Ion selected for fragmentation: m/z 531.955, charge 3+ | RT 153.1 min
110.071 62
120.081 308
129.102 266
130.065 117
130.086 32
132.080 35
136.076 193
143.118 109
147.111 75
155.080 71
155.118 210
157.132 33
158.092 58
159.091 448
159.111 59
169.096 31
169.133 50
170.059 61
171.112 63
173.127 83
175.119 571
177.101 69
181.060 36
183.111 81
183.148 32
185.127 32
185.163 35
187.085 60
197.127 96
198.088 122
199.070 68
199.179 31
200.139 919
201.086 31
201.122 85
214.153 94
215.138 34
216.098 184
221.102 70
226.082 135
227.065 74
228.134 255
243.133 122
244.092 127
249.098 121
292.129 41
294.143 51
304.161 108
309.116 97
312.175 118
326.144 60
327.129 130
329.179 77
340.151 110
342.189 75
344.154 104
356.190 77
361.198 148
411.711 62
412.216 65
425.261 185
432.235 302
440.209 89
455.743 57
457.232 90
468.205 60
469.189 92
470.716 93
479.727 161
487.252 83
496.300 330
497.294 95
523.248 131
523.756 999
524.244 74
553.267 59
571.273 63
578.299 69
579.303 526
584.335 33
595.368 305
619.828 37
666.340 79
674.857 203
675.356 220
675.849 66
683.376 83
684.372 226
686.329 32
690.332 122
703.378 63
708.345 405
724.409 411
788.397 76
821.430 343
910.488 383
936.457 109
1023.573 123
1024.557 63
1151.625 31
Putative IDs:
  [Carbamidomethyl]-AVQSQLWEVAIHR, 0.65
  something unlisted, 0.35
Identified fragments:
ion	m/z
H immonium	110.07
y1-17	158.09
W immonium	159.09
y1	175.12
a2	200.14
b2	228.13
y2	312.18
internal QSQ-18	326.14
internal SQL	329.18
internal QSQ	344.15
b3	356.19
y3	425.26
y7^2+	455.74
y4	496.30
b5-18	553.27
b5	571.27
y5	595.37
y10^2+	619.83
y11-18^2+	674.86
y11-17^2+	675.36
b6	684.37
y6	724.41
y7	910.49
y8	1023.57
y9	1151.63

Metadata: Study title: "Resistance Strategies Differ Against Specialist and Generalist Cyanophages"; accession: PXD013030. Recorded for this sample: organism: Synechococcus; treatment: cyanophage infection. The protease here was trypsin. Acquired on Q Exactive with HCD.